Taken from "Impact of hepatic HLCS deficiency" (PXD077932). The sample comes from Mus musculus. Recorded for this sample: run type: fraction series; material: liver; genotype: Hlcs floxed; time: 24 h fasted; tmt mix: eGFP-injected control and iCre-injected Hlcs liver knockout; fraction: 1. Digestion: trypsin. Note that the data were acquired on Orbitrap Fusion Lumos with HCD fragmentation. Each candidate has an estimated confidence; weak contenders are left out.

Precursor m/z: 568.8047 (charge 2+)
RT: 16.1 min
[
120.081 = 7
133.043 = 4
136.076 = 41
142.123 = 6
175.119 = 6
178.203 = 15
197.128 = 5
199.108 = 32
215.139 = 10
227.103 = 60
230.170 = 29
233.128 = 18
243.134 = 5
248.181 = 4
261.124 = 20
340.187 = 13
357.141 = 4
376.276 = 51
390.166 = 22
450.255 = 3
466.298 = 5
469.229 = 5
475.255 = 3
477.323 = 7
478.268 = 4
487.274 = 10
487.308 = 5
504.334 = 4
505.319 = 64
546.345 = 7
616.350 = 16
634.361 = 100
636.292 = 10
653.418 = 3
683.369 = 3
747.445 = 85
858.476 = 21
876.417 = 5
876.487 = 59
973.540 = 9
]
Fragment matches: {"y1 +K(tmt)": 376.28, "y2 +E": 505.32, "y3 +E": 634.36, "y4 +I": 747.45, "y5 +E": 876.49, "y6 +P": 973.54, "y6 2+": 487.27, "b2 +YP": 261.12, "b3 +E": 390.17, "y2-H2O": 487.31, "y3-H2O": 616.35, "y5-H2O": 858.48, "y6-H2O 2+": 478.27, "a2": 233.13, "internal-PE-CO": 199.11, "internal-EI-CO": 215.14, "internal-PE": 227.10, "internal-EI": 243.13, "internal-PEI": 340.19, "internal-PEIE": 469.23, "Y immonium": 136.08, "cleaved tag": 230.17}
Candidate sequences:
1) YPEIEEK(tmt), probability 99%
Formula: C49[13C]4H82N9[15N]O17
Theoretical neutral mass: 1135.5964 Da
Mass error: -1.4 ppm
Matched intensity: 87%
Source protein: Cytochrome P450 2E1 (Cyp2e1, Q05421)
Location: 318-324